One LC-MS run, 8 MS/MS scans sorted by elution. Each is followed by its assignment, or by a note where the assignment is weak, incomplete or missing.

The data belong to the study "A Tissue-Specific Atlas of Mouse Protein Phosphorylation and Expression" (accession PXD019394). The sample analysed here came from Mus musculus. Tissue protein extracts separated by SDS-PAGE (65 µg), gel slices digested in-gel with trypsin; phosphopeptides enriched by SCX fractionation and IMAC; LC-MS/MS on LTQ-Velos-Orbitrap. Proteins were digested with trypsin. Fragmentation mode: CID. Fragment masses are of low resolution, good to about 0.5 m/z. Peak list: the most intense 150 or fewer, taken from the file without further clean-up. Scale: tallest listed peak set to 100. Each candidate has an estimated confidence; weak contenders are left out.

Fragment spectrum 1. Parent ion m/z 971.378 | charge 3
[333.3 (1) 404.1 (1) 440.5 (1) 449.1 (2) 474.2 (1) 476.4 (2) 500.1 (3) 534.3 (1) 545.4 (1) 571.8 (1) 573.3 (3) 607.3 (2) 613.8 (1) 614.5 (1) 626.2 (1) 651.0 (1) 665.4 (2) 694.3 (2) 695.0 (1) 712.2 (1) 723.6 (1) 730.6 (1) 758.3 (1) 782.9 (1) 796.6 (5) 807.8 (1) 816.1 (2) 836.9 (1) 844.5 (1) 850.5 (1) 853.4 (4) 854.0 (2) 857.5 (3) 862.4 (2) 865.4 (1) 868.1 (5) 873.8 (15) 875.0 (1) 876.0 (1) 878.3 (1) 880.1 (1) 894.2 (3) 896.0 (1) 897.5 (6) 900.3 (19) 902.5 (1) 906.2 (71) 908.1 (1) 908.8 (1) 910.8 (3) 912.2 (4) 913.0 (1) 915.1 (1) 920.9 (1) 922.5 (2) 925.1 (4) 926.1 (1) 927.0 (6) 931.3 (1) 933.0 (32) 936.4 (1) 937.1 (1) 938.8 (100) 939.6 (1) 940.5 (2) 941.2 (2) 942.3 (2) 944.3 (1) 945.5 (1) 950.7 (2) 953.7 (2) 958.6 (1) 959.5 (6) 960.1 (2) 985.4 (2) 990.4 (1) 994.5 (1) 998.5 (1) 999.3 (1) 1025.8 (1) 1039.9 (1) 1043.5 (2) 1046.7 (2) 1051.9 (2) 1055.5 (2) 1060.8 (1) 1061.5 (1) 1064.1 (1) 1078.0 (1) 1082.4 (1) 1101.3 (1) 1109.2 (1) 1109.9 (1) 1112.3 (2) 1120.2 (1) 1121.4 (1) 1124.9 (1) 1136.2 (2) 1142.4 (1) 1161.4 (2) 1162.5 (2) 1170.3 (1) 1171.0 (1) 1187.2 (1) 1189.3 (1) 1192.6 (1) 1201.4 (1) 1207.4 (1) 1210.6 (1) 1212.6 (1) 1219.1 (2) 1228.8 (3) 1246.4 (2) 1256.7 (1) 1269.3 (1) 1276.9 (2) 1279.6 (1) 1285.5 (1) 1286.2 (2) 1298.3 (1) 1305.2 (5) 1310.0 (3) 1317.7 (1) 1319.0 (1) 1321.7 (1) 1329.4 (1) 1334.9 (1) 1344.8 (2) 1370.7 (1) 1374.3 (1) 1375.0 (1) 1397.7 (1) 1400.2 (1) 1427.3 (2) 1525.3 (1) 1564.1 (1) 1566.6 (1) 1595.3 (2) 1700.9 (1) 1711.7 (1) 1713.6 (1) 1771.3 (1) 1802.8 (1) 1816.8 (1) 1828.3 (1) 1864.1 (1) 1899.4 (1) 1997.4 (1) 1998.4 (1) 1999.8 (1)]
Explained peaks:
p-H3PO4^3+: 938.8
b16-NH3^2+: 906.2
b24-H2O^3+: 873.8
b18-H3PO4^2+: 959.5
y8: 897.5
y16^2+: 796.6
y24^2+: 1305.2
y17^2+: 853.4
b7: 925.1
y18^2+: 910.8
y5: 573.3
b24-H2O^2+: 1310.0
y14^2+: 694.3
y20^2+: 1051.9
y23^2+: 1276.9
b7 iso1: 926.1
Match: RFGDS(+79.97)S(+79.97)DS(+79.97)DNGFSSAGSTPARPTVEK (prob. 95%)

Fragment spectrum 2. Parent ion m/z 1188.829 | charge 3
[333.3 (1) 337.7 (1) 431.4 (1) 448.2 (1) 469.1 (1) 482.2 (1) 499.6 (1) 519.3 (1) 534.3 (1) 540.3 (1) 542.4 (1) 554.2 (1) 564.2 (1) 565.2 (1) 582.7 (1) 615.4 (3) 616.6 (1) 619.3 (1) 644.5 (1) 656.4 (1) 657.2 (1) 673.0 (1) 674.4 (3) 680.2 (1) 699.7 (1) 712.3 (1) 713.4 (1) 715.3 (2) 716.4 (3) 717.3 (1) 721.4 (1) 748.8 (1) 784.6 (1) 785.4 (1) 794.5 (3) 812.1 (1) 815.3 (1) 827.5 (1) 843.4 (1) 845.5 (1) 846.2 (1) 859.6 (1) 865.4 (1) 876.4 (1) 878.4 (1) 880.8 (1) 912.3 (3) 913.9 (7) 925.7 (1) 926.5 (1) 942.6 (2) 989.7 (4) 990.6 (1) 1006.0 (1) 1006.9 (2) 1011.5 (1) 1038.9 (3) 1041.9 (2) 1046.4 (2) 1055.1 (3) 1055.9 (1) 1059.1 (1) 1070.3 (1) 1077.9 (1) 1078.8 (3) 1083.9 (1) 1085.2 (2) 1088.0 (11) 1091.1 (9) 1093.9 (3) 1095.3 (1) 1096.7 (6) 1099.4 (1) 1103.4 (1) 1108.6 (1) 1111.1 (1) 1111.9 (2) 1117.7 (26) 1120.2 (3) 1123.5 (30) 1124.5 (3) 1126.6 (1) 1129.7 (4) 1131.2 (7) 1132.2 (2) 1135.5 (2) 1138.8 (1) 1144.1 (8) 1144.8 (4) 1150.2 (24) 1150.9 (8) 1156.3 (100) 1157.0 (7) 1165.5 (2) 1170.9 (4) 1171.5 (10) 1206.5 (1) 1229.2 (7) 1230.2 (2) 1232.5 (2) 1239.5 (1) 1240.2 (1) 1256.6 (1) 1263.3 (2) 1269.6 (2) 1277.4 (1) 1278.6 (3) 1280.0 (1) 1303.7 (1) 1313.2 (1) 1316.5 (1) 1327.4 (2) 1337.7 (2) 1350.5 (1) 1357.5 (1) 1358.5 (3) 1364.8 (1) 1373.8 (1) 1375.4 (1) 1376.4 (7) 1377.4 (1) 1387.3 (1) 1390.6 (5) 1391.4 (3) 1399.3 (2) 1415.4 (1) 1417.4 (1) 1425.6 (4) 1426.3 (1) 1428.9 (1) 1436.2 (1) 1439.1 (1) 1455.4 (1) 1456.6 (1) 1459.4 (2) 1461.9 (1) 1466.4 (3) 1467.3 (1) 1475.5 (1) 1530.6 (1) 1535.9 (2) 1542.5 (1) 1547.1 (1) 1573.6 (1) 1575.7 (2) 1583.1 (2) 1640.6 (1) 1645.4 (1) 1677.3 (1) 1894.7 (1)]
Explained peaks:
p-H3PO4^3+: 1156.3
b20-H3PO4^2+: 1117.7
y17^2+: 1088.0
y19-NH3^2+ or y19-H2O^2+: 1171.5
y18^2+: 1144.1
b16^2+: 913.9
b24-H3PO4^2+: 1376.4
y21-H3PO4^2+: 1229.2
b13: 1390.6
y8: 989.7
y6: 716.4
y17-H3PO4^2+: 1038.9
y12-H3PO4: 1358.5
y5: 615.4
b18^2+: 1055.1
b13 iso1: 1391.4
y8 iso1: 990.6
y6 iso1: 717.3
Match: RQGLAETSS(+79.97)PVAIS(+79.97)LRS(+79.97)DGS(+79.97)ENLC(+57.02)TPQQSR (prob. 80%); else RQGLAETS(+79.97)SPVAIS(+79.97)LRS(+79.97)DGS(+79.97)ENLC(+57.02)TPQQSR (prob. 5%)

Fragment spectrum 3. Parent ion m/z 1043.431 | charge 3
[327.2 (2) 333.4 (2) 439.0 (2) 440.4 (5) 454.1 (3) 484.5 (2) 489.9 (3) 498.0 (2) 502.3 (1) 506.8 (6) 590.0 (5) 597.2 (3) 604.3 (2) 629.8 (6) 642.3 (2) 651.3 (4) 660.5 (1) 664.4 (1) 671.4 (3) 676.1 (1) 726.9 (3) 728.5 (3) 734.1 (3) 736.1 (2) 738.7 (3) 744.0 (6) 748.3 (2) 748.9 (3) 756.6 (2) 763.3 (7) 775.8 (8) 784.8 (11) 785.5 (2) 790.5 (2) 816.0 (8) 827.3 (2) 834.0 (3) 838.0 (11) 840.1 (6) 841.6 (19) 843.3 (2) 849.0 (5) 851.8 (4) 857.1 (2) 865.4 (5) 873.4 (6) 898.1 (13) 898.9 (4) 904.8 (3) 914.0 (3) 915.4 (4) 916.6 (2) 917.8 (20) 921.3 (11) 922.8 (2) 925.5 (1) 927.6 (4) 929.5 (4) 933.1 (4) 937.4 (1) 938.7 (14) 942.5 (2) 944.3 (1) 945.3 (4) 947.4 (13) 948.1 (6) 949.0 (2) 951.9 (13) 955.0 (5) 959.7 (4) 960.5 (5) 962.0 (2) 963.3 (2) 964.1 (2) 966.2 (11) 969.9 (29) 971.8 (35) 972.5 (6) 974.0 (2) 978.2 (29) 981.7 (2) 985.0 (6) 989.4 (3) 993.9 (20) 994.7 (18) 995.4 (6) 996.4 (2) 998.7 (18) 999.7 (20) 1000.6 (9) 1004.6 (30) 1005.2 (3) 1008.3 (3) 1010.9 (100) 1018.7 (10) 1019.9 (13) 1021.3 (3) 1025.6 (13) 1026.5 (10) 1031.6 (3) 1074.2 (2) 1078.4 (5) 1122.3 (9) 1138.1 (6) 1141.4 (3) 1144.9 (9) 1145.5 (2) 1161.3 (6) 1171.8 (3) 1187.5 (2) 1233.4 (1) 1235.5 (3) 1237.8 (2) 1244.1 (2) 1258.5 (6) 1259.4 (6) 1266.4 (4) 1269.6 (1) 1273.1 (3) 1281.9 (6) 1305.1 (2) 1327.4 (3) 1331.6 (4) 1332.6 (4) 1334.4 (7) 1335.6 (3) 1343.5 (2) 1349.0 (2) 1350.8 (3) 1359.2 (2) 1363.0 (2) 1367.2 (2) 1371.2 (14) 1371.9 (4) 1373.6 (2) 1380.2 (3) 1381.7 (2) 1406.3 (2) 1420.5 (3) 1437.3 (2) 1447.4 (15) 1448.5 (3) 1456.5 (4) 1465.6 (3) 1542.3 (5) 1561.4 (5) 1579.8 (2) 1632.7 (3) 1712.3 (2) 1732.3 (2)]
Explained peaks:
p-H3PO4^3+: 1010.9
y24^3+: 971.8
y17-H3PO4^2+: 969.9
b14^2+: 841.6
b9-H3PO4: 994.7
b16^2+: 947.4
b15^2+: 898.1
b13^2+: 784.8
y16-H3PO4^2+: 921.3
y15-H3PO4^2+: 838.0
y17^2+: 1018.7
y9: 1122.3
b19^2+: 1144.9
b13-H2O^2+: 775.8
y11: 1334.4
b11-H3PO4: 1258.5
b11-H3PO4^2+: 629.8
b11-H3PO4 iso1: 1259.4
b17-H3PO4^2+: 955.0
b24-H3PO4^2+: 1380.2
y5: 597.2
y20^2+: 1244.1
Match: SEPDRGRLT(+79.97)PS(+79.97)PDIIVLS(+79.97)DNEASS(+79.97)PR (prob. 65%); else SEPDRGRLT(+79.97)PS(+79.97)PDIIVLS(+79.97)DNEAS(+79.97)SPR (prob. 10%); else S(+79.97)EPDRGRLTPS(+79.97)PDIIVLS(+79.97)DNEASS(+79.97)PR (prob. 10%)

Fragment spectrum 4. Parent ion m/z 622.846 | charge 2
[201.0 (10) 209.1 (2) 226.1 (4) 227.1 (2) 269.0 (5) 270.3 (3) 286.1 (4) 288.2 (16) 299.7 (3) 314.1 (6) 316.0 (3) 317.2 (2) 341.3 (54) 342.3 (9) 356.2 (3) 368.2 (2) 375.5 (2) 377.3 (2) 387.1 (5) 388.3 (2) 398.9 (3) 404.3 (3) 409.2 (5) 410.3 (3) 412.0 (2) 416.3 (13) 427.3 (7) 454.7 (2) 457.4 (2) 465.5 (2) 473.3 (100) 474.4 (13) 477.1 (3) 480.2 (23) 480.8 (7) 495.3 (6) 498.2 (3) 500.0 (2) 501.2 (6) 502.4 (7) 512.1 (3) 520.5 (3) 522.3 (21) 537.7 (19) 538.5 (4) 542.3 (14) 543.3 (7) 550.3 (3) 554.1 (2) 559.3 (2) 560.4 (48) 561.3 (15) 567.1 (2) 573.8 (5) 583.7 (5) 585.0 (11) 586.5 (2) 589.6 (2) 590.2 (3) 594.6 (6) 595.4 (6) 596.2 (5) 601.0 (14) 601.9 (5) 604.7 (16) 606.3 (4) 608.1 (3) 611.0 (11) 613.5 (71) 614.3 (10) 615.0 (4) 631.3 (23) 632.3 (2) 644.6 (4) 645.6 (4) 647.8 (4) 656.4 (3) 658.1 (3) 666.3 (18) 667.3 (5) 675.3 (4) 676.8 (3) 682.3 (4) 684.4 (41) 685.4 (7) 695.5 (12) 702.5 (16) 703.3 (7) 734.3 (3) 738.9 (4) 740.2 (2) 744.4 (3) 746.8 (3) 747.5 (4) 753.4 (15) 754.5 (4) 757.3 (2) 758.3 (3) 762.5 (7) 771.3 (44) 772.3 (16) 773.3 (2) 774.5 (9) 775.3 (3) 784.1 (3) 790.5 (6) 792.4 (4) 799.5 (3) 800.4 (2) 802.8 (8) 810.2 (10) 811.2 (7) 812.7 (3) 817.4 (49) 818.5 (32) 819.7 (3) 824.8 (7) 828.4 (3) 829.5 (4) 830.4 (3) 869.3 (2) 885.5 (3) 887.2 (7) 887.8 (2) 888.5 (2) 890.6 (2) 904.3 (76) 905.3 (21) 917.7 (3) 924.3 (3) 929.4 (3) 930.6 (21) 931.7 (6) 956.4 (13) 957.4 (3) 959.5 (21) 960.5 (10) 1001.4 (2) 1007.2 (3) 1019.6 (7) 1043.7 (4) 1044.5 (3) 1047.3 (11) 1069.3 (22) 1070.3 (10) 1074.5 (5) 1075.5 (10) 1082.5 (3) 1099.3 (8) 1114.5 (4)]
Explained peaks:
y4: 473.3
p-H2O^2+: 613.5
y8: 817.4
y5: 560.4
b8: 771.3
b7: 684.4
y8 iso1: 818.5
y6: 631.3
y9: 930.6
y10^2+: 522.3
b7-H2O: 666.3
y7: 702.5
y2: 288.2
b8 iso1: 772.3
y5 iso1: 561.3
b8-H2O: 753.4
b5: 542.3
b10: 956.4
y3: 416.3
y4 iso1: 474.4
b2: 201.0
b4: 427.3
y7 iso1: 703.3
y9 iso1: 931.7
b3: 314.1
b6-H2O: 595.4
b7-H2O iso1: 667.3
y10: 1043.7
b8-H2O iso1: 754.5
b9: 828.4
b10 iso1: 957.4
y6 iso1: 632.3
Match: SLLLDAASGQLR at M+1 (prob. 90%)

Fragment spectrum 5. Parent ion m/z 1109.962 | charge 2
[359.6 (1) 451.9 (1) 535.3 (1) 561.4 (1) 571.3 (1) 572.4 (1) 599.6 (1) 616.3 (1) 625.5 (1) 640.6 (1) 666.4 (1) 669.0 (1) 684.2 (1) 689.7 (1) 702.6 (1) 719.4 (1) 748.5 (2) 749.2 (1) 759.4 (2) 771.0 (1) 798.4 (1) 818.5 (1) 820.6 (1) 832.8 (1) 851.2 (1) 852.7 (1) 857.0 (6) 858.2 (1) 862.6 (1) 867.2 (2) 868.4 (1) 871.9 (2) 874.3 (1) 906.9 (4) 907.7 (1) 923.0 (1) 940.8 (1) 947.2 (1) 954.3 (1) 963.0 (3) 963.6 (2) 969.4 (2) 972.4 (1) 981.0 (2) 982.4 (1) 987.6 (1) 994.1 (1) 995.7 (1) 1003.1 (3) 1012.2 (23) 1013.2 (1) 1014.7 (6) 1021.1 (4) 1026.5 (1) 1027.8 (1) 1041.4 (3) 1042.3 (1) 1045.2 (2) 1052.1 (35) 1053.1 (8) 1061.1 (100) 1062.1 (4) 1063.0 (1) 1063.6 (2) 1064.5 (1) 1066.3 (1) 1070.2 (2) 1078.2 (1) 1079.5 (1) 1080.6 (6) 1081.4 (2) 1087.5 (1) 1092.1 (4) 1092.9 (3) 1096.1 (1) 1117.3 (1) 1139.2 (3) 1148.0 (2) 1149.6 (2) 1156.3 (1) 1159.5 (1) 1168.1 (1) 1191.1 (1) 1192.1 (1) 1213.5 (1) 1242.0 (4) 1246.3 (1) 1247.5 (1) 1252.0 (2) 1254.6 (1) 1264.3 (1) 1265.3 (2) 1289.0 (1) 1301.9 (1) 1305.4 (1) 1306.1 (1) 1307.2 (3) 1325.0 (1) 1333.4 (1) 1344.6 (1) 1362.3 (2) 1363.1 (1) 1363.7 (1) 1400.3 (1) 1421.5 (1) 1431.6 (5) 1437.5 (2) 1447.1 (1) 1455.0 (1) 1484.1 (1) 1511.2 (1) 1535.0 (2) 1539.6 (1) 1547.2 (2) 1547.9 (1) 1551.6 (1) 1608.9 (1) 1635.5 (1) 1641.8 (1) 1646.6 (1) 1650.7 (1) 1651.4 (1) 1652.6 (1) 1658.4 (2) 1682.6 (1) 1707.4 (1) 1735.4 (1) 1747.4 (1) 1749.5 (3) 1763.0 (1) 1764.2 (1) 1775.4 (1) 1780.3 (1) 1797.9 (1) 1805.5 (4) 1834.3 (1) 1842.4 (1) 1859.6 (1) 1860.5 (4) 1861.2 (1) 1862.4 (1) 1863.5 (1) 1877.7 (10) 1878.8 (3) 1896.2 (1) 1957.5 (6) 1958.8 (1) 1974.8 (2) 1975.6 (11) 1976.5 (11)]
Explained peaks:
p-H3PO4^2+: 1061.1
b16: 1975.6
b16 iso1: 1976.5
b16-H3PO4: 1877.7
b16-H2O: 1957.5
y7: 857.0
b9: 1080.6
b12-H3PO4: 1431.6
b14: 1805.5
y15-H2O: 1860.5
y14: 1749.5
b16-H3PO4 iso1: 1878.8
y9: 1139.2
y9-H3PO4: 1041.4
y12-H3PO4: 1437.5
b11: 1362.3
b17-H3PO4: 1974.8
y7 iso1: 858.2
y9-H3PO4 iso1: 1042.3
b11 iso1: 1363.1
Match: KIVETINS(+79.97)DS(+79.97)DS(+79.97)EFGIPK (prob. 95%)

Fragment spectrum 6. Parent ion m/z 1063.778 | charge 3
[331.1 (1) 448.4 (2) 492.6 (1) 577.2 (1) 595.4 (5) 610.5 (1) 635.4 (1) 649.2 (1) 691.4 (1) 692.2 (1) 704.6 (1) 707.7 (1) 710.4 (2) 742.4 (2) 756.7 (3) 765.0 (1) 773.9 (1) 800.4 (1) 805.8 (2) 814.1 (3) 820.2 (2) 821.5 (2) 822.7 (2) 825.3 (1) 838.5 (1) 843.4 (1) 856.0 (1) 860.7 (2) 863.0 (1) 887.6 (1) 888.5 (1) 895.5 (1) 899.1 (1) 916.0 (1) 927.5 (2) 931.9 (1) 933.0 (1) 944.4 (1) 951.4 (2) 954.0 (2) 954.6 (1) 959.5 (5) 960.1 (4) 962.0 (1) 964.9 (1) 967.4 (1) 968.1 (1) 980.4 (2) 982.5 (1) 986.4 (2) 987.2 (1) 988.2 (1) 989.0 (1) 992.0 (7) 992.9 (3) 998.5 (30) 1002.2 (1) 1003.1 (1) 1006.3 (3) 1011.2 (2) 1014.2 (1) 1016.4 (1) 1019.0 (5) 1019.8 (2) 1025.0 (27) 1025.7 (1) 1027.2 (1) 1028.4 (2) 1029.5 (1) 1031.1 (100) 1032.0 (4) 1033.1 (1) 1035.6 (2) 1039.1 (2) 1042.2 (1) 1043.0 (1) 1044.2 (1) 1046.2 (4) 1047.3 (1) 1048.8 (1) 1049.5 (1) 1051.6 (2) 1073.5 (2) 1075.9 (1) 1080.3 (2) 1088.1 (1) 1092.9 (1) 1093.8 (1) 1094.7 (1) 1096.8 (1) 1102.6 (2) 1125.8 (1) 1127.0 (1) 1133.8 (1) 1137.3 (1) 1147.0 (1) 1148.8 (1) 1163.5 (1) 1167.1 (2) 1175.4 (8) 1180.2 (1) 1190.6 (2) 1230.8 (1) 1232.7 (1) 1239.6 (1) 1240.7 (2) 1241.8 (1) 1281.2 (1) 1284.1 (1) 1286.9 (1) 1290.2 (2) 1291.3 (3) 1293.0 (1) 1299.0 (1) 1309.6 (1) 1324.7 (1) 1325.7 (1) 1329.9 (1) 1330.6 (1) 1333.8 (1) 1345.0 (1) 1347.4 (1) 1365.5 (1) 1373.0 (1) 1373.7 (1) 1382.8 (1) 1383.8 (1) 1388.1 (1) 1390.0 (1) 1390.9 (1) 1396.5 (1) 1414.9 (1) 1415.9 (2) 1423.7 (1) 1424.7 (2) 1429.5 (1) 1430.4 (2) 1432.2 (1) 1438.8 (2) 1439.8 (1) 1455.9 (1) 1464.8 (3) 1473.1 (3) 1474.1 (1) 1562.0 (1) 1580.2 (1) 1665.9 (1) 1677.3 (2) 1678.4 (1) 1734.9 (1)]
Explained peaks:
p-H3PO4^3+: 1031.1
y19^2+: 1175.4
b18-H3PO4^2+: 1006.3
y13^2+: 814.1
y21^2+: 1290.2
y16^2+: 980.4
Match: T(+79.97)LLSDTETEC(+57.02)GC(+57.02)DDSKTDIS(+79.97)WLKEPK at M+1 (prob. 40%); else TLLS(+79.97)DTETEC(+57.02)GC(+57.02)DDSKTDIS(+79.97)WLKEPK at M+1 (prob. 40%); else T(+79.97)LLSDTETEC(+57.02)GC(+57.02)DDS(+79.97)KTDISWLKEPK at M+1 (prob. 5%); else TLLS(+79.97)DTETEC(+57.02)GC(+57.02)DDS(+79.97)KTDISWLKEPK at M+1 (prob. 5%)

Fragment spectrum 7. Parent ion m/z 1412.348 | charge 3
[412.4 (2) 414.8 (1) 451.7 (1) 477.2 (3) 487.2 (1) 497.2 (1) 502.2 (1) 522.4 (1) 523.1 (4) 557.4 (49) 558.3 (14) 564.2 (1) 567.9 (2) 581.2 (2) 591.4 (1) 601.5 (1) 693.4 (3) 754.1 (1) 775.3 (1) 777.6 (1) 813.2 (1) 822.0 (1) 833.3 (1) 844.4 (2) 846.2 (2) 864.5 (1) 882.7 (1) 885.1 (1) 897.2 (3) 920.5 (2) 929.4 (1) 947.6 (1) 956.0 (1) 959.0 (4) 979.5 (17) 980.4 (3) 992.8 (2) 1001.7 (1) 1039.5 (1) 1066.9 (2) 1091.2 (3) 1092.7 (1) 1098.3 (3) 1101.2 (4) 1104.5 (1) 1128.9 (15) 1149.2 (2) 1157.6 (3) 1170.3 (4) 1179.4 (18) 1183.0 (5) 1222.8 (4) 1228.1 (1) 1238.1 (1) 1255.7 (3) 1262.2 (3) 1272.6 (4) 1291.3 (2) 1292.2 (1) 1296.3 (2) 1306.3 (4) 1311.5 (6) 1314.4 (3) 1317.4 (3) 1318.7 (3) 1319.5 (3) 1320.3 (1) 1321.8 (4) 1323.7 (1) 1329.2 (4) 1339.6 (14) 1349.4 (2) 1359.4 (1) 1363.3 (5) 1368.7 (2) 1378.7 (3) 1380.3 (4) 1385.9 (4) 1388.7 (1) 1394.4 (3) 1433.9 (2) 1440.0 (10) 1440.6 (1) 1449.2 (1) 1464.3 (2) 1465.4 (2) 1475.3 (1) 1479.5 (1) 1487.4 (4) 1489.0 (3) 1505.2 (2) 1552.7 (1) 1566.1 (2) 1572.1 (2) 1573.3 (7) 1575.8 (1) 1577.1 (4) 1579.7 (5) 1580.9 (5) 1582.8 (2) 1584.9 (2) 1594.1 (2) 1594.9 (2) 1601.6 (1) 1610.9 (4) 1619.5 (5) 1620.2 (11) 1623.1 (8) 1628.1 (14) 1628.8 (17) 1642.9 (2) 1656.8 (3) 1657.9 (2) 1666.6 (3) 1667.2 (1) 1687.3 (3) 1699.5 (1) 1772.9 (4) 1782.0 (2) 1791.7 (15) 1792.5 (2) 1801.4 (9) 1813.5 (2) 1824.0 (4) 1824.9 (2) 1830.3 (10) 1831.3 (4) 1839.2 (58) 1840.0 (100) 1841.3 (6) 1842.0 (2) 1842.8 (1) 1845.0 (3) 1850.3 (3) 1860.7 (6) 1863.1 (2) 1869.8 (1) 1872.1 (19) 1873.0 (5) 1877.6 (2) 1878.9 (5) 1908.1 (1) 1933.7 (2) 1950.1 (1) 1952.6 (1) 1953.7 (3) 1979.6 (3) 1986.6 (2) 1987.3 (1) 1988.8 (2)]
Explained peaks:
b34^2+: 1839.2
y5: 557.4
y35^2+: 1872.1
y23^2+: 1179.4
y9: 979.5
y18: 1791.7
y22^2+: 1128.9
y5 iso1: 558.3
b30^2+: 1628.1
y12: 1339.6
b30-NH3^2+: 1620.2
b34-H2O^2+: 1830.3
b27-NH3^2+: 1440.0
y31^2+: 1623.1
b23^2+: 1306.3
y27^2+: 1385.9
y9 iso1: 980.4
b33^2+: 1782.0
Match: YSLQPWQSTPFEQVSVTPDHDPAAAAASWSPPIDPPTSR at M+1 (prob. 70%); else YSLQPWQ(+0.98)STPFEQVSVTPDHDPAAAAASWSPPIDPPTSR (prob. 10%); else YSLQPWQSTPFEQ(+0.98)VSVTPDHDPAAAAASWSPPIDPPTSR (prob. 5%)

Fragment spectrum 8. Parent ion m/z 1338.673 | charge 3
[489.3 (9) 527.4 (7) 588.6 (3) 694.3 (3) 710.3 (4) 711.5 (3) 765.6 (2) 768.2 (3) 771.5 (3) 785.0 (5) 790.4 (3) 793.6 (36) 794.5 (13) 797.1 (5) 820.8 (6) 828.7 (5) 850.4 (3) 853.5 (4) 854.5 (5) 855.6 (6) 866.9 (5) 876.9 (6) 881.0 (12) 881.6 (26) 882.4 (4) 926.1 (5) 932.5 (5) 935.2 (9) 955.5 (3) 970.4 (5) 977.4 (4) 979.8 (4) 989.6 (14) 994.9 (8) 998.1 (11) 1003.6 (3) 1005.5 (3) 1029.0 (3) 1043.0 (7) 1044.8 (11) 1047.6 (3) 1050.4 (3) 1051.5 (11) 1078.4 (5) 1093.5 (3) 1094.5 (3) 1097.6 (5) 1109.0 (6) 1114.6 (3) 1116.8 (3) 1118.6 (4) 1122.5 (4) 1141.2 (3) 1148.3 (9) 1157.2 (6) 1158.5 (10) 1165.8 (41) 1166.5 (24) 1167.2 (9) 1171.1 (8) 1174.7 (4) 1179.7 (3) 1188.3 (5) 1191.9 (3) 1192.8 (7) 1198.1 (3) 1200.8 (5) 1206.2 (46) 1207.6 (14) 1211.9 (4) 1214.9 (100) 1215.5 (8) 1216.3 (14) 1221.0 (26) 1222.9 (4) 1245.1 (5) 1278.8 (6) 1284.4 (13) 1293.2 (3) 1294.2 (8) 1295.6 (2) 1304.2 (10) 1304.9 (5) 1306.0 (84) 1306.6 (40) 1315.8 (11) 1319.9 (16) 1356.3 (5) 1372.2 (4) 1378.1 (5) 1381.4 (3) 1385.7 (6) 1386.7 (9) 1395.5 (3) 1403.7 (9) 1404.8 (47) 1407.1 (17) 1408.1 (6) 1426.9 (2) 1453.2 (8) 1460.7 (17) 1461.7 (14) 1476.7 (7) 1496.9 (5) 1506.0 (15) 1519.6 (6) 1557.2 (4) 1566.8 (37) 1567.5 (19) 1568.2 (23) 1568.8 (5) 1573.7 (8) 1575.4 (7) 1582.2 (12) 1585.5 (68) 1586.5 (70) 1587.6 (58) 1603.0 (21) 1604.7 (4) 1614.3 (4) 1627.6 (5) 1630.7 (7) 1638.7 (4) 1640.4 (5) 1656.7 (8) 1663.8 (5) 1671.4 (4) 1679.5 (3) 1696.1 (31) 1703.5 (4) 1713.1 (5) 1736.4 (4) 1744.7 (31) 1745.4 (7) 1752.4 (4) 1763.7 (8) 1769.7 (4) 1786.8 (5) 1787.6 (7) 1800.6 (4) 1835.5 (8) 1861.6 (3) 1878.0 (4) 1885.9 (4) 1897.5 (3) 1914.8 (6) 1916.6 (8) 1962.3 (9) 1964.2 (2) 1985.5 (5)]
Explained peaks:
b22^2+: 1214.9
p-H3PO4^3+: 1306.0
y14 iso1: 1586.5
y14: 1585.5
b22-H3PO4^2+: 1165.8
y28^2+: 1566.8
y14^2+: 793.6
y22^2+: 1221.0
b8: 881.6
y30-H3PO4^2+: 1603.0
y26^2+: 1460.7
b27^2+: 1506.0
y23^2+: 1304.2
y4: 489.3
y15 or b30^2+: 1656.7
b14: 1573.7
y10: 1118.6
b10: 1093.5
y9: 1003.6
b7: 768.2
Match: RQEIPSGLPDISLS(+79.97)PLNMAQEAPPIC(+57.02)DSQSLVQITK at M+1 (prob. 75%); else RQEIPSGLPDIS(+79.97)LSPLNMAQEAPPIC(+57.02)DSQSLVQITK at M+1 (prob. 5%)